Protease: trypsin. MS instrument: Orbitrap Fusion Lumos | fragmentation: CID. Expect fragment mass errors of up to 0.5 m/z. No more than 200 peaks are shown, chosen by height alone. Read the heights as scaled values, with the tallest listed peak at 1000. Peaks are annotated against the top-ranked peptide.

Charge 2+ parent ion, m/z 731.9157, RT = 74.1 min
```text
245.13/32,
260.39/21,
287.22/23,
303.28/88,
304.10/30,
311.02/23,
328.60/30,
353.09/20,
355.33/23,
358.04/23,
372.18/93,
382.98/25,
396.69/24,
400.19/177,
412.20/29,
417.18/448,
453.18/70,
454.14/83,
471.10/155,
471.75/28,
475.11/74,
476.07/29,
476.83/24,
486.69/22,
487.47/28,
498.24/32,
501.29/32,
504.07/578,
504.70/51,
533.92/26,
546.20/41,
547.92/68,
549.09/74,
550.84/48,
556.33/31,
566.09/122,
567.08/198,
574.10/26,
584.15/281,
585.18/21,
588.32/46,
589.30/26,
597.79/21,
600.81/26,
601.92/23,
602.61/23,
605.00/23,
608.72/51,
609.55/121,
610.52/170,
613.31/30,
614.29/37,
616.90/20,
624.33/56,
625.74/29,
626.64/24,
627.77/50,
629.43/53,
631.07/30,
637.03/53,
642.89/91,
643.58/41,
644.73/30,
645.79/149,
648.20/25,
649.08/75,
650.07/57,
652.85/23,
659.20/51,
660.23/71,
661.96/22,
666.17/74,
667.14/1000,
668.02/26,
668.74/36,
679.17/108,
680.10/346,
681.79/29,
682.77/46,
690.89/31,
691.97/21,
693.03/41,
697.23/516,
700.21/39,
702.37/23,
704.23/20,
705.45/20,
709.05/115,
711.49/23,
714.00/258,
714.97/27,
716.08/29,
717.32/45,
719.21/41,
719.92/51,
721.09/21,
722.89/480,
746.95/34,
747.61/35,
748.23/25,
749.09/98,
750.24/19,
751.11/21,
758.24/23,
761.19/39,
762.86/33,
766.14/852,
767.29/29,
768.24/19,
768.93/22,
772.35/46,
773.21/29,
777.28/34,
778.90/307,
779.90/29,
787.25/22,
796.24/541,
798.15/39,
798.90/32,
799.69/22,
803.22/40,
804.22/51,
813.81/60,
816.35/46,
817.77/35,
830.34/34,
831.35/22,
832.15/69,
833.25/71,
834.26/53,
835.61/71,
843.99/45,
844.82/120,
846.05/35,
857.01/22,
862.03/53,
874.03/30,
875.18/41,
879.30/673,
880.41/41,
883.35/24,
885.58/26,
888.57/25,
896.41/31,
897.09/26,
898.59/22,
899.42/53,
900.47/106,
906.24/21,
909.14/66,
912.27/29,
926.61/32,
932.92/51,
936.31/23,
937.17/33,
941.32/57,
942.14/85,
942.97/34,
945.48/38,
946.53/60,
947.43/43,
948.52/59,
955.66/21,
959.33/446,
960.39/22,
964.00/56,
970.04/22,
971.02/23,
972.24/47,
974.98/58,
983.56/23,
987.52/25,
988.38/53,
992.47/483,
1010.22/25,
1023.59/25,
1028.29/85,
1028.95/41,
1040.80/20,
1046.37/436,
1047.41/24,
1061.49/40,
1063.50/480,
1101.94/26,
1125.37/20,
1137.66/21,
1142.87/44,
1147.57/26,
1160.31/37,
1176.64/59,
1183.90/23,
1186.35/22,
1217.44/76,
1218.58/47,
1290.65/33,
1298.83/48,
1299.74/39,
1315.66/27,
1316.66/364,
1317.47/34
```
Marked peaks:
y_3 +GVK	303.28
y_4 +N	417.18
y_5 +S	504.07
y_6 +Y	667.14
y_7 +V	766.14
y_8 +I	879.30
y_9 +L	992.47
y_10 +A	1063.50
y_12^2+ +NI	645.79
b_4	400.19
b_5 +A	471.10
b_6 +L	584.15
b_7 +I	697.23
b_8 +V	796.24
b_9 +Y	959.33
b_10 +S	1046.37
b_12 +NG	1217.44
b_13 +V	1316.66
y_7-NH3	749.09
b_4-NH3	382.98
b_5-NH3	454.14
b_6-H2O	566.09
b_6-NH3	567.08
b_7-H2O	679.17
b_10-H2O	1028.29
a_4	372.18
precursor-H2O^2+	722.89
b_6 13C	585.18
y_6 13C	668.02
y_7-NH3 13C	750.24
y_7 13C	767.29
y_8 13C	880.41
b_9 13C	960.39
b_10 13C	1047.41
b_12 13C	1218.58
b_13 13C	1317.47
Ranked matches:
1. TANIALIVYSNGVK, probability 99%
Modified residues: none | Chemical formula: C66H111N17O20 | Error: -1.6 ppm | Bond coverage: 11 of 13 | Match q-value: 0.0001